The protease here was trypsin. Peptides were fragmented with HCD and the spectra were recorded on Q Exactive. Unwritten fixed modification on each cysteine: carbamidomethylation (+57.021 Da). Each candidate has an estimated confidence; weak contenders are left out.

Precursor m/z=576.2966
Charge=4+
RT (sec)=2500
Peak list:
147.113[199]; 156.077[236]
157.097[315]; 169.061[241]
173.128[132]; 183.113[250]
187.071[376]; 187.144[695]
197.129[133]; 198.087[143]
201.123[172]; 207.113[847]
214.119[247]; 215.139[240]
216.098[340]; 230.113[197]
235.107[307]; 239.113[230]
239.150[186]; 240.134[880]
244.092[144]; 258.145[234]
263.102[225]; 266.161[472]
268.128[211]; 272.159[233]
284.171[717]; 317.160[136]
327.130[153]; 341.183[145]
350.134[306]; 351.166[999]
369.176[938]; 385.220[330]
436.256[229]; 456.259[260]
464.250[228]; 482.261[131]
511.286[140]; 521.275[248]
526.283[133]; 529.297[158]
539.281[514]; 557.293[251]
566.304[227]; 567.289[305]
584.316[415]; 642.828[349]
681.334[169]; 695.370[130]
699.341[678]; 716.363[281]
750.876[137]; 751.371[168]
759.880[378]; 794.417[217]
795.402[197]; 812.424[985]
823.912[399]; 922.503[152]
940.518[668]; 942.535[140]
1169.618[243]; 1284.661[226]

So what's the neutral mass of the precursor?
Applying (m/z − 1.00728) × 4 yields 2301.157 Da.

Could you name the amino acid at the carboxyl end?
Lysine [K].

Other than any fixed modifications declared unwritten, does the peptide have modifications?
Nope.

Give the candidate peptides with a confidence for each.
EGVTLGVGASFDTQKLDQATHK
Estimated probability: 99%

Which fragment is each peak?
147.11 -> y1; 157.10 -> internal GV; 169.06 -> b2-H2O; 173.13 -> internal VT-CO; 183.11 -> internal VT-H2O; 187.07 -> b2; 187.14 -> internal TL-CO; 197.13 -> internal TL-H2O; 198.09 -> internal GAS-H2O; 201.12 -> internal VT; 207.11 -> internal SF-CO; 214.12 -> internal GVG; 215.14 -> internal TL; 216.10 -> internal GAS; 230.11 -> internal TQ; 235.11 -> internal SF; 239.11 -> internal TH; 244.09 -> internal DQ; 258.15 -> a3; 263.10 -> internal FD; 266.16 -> y2-H2O; 268.13 -> b3-H2O; 272.16 -> internal TLG; 284.17 -> y2; 350.13 -> internal SFD; 369.18 -> b4-H2O; 385.22 -> y3; 456.26 -> y4; 482.26 -> b5-H2O; 526.28 -> y9-NH3++; 529.30 -> a6; 539.28 -> b6-H2O; 557.29 -> b6; 566.30 -> y5-H2O; 567.29 -> y5-NH3; 584.32 -> y5; 642.83 -> y11++; 681.33 -> y6-H2O; 695.37 -> b8-H2O; 699.34 -> y6; 716.36 -> y12++; 750.88 -> y13-H2O++; 751.37 -> y13-NH3++; 759.88 -> y13++; 794.42 -> y7-H2O; 795.40 -> y14++; 812.42 -> y7; 823.91 -> y15++; 922.50 -> y8-H2O; 940.52 -> y8; 1169.62 -> y10; 1284.66 -> y11

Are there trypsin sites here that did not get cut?
Missed sites: 1, after K15.